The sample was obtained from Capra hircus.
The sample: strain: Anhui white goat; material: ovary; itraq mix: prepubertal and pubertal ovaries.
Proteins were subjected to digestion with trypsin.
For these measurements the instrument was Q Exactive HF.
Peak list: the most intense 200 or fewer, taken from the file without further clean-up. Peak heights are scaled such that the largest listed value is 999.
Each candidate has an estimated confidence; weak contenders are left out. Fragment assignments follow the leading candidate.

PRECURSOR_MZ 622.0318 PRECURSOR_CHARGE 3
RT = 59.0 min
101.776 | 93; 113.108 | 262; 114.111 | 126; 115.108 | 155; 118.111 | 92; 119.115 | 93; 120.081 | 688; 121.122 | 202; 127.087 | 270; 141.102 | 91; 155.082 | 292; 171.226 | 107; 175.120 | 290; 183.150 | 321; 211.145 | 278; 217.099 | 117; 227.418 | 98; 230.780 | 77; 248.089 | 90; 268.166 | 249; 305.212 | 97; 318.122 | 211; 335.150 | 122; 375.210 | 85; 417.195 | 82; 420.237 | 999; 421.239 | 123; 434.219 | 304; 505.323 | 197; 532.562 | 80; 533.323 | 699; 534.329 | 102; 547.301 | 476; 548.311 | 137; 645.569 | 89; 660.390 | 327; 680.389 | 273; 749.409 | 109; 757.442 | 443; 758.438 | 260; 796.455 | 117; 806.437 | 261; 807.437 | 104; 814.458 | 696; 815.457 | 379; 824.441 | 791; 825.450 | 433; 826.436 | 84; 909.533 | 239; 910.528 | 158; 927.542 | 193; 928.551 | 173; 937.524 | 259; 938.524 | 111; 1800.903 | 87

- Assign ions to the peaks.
  y1 +R at 175.120 | y2 +C[Carbamidomethyl] at 335.150 | y3 +V at 434.219 | y4 +I at 547.301 | y5 +L at 660.390 | y6 +P at 757.442 | y7 +G at 814.458 | y8 +I at 927.542 | b1 +[iTRAQ8plex]-D at 420.237 | b2 +L at 533.323 | b3 +F at 680.389 | b5 +SG at 824.441 | b6 +L at 937.524 | y2-NH3 at 318.122 | y3-NH3 at 417.195 | b4-H2O at 749.409 | b5-H2O at 806.437 | a2 at 505.323 | a6 at 909.533 | internal GP-CO at 127.087 | internal GP at 155.082 | internal PL-CO at 183.150 | internal PL at 211.145 | internal IGP at 268.166 | cleaved tag at 305.212 | reporter at 113.108 | reporter at 114.111 | reporter at 115.108 | reporter at 118.111 | reporter at 119.115 | reporter at 121.122 | b1 M+1 at 421.239 | b2 M+1 at 534.329 | b5-H2O M+1 at 807.437 | y7 M+1 at 815.457 | b5 M+1 at 825.450 | y8 M+1 at 928.551 | b6 M+1 at 938.524

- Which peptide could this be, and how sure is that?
  [iTRAQ8plex]-DLFSGLIGPLIVC[Carbamidomethyl]R - high, 90%

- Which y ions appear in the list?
  y1, y2, y3, y4, y5, y6, y7 and y8.

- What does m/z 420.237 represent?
  m/z 420.237, ion b1, the first residue (D), charge 1+.